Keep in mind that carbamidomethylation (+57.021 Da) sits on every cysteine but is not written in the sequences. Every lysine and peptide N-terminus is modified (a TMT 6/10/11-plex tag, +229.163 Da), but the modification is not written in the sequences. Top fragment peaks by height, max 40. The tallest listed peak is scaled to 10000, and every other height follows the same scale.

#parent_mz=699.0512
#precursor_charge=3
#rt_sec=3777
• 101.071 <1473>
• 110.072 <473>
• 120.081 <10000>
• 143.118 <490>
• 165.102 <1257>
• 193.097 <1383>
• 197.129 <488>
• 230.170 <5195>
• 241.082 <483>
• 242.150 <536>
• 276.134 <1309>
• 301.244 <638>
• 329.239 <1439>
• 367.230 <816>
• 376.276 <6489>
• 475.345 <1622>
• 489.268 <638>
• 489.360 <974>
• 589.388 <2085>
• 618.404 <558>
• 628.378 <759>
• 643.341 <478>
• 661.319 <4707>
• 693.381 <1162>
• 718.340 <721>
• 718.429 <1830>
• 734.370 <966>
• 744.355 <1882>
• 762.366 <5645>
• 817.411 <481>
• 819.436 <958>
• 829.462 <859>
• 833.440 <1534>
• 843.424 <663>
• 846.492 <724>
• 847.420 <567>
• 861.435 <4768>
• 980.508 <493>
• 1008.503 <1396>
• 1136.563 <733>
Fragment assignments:
| m/z | ion |
|---|---|
| 101.071 | immonium Q |
| 120.081 | immonium F |
| 230.170 | intact tag |
| 242.150 | internal QL |
| 276.134 | internal FQ |
| 301.244 | a1 |
| 329.239 | b1 |
| 376.276 | y1 |
| 475.345 | y2 |
| 489.268 | b2 |
| 589.388 | y3 |
| 661.319 | b4 |
| 718.429 | y4 |
| 734.370 | a5 |
| 744.355 | b5-H2O |
| 762.366 | b5 |
| 829.462 | y5-NH3 |
| 833.440 | a6 |
| 843.424 | b6-H2O |
| 846.492 | y5 |
| 861.435 | b6 |
| 980.508 | a7 |
| 1008.503 | b7 |
| 1136.563 | b8 |
Proposed peptide: VCGDTVFQLQENVK
Confidence: very high, 99%
Formula: C86[13C]8H153N21[15N]2O28S | Backbone bonds with an ion: 12 of 13 | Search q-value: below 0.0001 | From protein: Integrin alpha-7 (Itga7, Q61738) | Residues: 614-627 | Measured neutral mass: 2094.132 Da | Order not shown by the fragments: G3-D4

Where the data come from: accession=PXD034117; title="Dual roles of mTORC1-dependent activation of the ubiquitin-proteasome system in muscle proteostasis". The sample originates from Mus musculus. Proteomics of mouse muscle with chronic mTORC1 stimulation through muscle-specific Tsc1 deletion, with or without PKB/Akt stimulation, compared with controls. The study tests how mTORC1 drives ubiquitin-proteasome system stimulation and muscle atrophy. Cleavage enzyme: trypsin. Measurements were performed with Q Exactive HF as the instrument.